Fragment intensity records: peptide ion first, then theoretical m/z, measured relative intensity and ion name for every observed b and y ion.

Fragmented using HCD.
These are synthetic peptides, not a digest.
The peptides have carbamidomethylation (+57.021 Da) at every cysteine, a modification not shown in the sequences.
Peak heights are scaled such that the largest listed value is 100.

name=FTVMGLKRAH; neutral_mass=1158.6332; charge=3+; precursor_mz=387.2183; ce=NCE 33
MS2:
156.0768 89% y1
227.1139 8% y2
249.1234 7% b2
341.2114 24% y6^2+
383.2150 11% y3
406.7316 51% y7^2+
456.2658 14% y8^2+
506.7897 12% y9^2+
511.3099 28% y4
624.3940 8% y5
681.4155 100% y6
812.4559 75% y7

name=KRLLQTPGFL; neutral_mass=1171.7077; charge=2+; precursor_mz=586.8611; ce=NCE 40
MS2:
132.1019 43% y1
279.1703 77% y2
285.2033 22% b2
336.1918 10% y3
370.7425 7% b6^2+
398.2874 11% b3
433.2445 45% y4
447.7796 15% b8^2+
511.3715 27% b4
639.4301 62% b5
740.4777 63% b6
894.5519 100% b8
1041.6204 8% b9

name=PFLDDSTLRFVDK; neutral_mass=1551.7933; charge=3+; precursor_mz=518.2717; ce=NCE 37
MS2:
147.1128 75% y1
245.1284 85% b2
262.1397 81% y2
358.2125 7% b3
361.2082 10% y3
439.7584 5% y7^2+
473.2395 10% b4
483.2744 35% y8^2+
508.2766 12% y4
523.2693 12% b9^2+
540.7878 37% y9^2+
588.2664 10% b5
596.8035 2% b10^2+
598.3013 44% y10^2+
646.3377 2% b11^2+
654.8433 59% y11^2+
664.3777 26% y5
728.3776 25% y12^2+
777.4617 28% y6
878.5094 32% y7
965.5414 54% y8
1045.5312 2% b9
1080.5684 47% y9
1195.5953 100% y10
1308.6794 10% y11

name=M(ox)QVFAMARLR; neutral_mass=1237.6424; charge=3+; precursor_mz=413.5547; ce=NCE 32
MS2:
175.1190 17% y1
258.1743 3% y4^2+
276.1013 6% b2
288.2030 5% y2
323.6945 15% y5^2+
359.2130 38% y6^2+
375.1697 3% b3
432.7473 100% y7^2+
482.2815 57% y8^2+
515.3412 3% y4
546.3108 17% y9^2+
646.3817 4% y5
717.4188 6% y6
864.4872 5% y7

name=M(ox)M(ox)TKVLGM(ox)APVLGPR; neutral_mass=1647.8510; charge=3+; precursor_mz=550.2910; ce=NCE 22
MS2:
295.0781 6% b2
319.7029 65% y6^2+
329.1932 18% y3
355.2214 12% y7^2+
442.2773 24% y4
470.7187 24% b8^2+
506.2372 59% b9^2+
541.3456 12% y5
554.7636 6% b10^2+
604.2978 6% b11^2+
638.3984 100% y6
677.8974 24% y13^2+
709.4355 18% y7
1011.4672 18% b9

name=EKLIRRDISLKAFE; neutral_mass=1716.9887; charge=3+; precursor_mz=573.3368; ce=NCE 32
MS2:
148.0604 32% y1
258.1448 2% b2
295.1288 39% y2
366.1660 3% y3
398.7612 6% b6^2+
456.2747 37% b7^2+
556.3328 6% b9^2+
612.8748 9% b10^2+
676.9222 100% b11^2+
712.4408 57% b12^2+
730.9328 22% y12^2+
785.9750 23% b13^2+
794.9803 9% y13^2+
807.4611 6% y7

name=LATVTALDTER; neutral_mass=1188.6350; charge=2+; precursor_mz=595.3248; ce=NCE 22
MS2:
175.1190 1% y1
185.1284 24% b2
286.1761 22% b3
304.1616 1% y2
385.2445 12% b4
403.2061 4% y7^2+
405.2092 6% y3
452.7404 2% y8^2+
486.2922 7% b5
503.2642 22% y9^2+
520.2361 19% y4
538.7828 2% y10^2+
557.3293 6% b6
633.3203 30% y5
670.4134 2% b7
704.3574 37% y6
785.4404 1% b8
805.4050 100% y7
904.4734 20% y8
1005.5211 34% y9
1076.5582 6% y10

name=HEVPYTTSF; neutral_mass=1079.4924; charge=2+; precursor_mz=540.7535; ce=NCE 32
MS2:
166.0863 100% y1
232.1186 6% b4^2+
253.1183 57% y2
267.1088 31% b2
354.1660 2% y3
364.1741 2% b6^2+
366.1772 68% b3
463.2299 21% b4
626.2933 37% b5
727.3409 13% b6
828.3887 9% b7
915.4207 5% b8

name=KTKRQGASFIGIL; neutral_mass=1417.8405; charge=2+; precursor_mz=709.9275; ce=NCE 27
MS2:
245.1860 4% y2
415.2915 1% y4
502.7854 10% b9^2+
559.3275 36% b10^2+
587.8382 50% b11^2+
595.3562 1% y11^2+
644.3802 100% b12^2+
645.8801 2% y12^2+
770.4631 2% b7
1004.5636 5% b9
1117.6477 5% b10
1174.6691 8% b11
1290.7528 1% y12